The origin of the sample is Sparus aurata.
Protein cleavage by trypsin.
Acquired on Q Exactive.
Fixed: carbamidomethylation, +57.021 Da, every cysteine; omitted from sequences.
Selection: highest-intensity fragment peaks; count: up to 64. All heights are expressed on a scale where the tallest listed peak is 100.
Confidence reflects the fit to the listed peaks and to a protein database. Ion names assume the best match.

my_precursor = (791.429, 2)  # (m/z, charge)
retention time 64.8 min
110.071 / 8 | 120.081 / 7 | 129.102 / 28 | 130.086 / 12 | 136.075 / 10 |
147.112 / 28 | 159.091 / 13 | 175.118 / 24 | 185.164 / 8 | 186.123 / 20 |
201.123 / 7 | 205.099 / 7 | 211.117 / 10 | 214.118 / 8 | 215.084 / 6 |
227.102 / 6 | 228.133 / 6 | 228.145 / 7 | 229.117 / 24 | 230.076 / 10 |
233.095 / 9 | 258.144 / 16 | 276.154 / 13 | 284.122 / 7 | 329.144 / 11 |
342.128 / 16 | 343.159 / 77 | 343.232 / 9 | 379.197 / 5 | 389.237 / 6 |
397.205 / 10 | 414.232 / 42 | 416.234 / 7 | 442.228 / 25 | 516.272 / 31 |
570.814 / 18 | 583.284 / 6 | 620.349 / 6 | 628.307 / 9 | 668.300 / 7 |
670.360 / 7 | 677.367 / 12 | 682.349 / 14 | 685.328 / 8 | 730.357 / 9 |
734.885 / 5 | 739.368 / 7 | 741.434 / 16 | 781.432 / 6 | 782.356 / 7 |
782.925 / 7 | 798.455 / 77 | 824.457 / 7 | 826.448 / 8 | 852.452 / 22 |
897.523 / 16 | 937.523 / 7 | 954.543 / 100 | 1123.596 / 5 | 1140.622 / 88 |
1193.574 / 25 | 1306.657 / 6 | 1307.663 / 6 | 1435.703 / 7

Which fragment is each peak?
- y10, 954.543
- y11, 1140.622
- b3, 343.159
- y8, 798.455
- a4, 414.232
- y1, 147.112
- y1-H2O, 129.102
- b4, 442.228
- b2, 229.117
- internal-NV-CO, 186.123
- y11^2, 570.814
- y7, 741.434
- y9, 897.523
- immonium W, 159.091
- y1-NH3, 130.086
- y13^2, 677.367
- internal-DNV, 329.144
- internal-DN, 230.076
- b5, 628.307
- y3, 343.232
- b6, 685.328
- internal-NV, 214.118
- a2, 201.123
- y10-NH3, 937.523
- b6-NH3, 668.300
- y8-NH3, 781.432
- y12^2, 620.349
- y14^2, 734.885
- y11-NH3, 1123.596

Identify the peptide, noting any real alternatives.
- LDNVWGVGGGQRPVK 0.99

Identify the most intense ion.
You are looking at y10 at m/z 954.543, which corresponds to the last 10 residues (GVGGGQRPVK), charge 1+.

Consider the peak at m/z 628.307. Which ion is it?
m/z: 628.307 | Ion: b5 | Description: the first 5 residues (LDNVW), charge 1+